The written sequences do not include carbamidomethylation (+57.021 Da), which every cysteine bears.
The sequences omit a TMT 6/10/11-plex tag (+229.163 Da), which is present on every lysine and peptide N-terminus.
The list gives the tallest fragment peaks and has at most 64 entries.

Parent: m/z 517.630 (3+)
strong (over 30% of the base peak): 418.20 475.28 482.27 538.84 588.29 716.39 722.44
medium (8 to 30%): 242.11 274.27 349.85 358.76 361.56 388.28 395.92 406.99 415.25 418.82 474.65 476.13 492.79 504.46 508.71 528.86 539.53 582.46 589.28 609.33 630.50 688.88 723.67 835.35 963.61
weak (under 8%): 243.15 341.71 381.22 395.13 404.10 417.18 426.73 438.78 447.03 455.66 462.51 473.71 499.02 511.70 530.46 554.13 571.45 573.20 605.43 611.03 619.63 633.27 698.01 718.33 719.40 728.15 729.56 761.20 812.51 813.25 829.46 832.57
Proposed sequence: ESYILQISNVR, confident
Modifications: only the fixed ones
Elemental formula: C66[13C]4H116N17[15N]O21
Theoretical neutral mass: 1549.8667 Da
Source protein: Erythroid membrane-associated protein (Ermap, Q9JLN5)
Observed mass: 1549.868 Da
Assigned peaks:
- y2, 274.27
- y3, 388.28
- y4, 475.28
- y5, 588.29
- y6, 716.39
- y6^2, 358.76
- y7, 829.46
- y7^2, 415.25
- b3, 609.33
- b4, 722.44
- b5, 835.35
- b6, 963.61
- b6^2, 482.27
- b7^2, 538.84
- b8^2, 582.46
- b10^2, 688.88
- y6-H2O^2, 349.85
- y7-NH3, 812.51
- b9-H2O^2, 630.50
- b5^2 or a2, 418.20
- y4 M+1, 476.13
- y5 M+1, 589.28

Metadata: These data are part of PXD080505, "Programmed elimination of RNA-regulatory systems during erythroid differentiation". Species listed for the study: Homo sapiens and Mus musculus. Experimental condition: material: sorted blood reticulocytes; method: TMT multiplexed, SPS-MS3 with FAIMS; fraction: BPRP fraction 08. The digesting enzyme was trypsin. For these spectra the fragmentation method was CID. Low-resolution MS/MS; allow 0.5 m/z on fragment masses.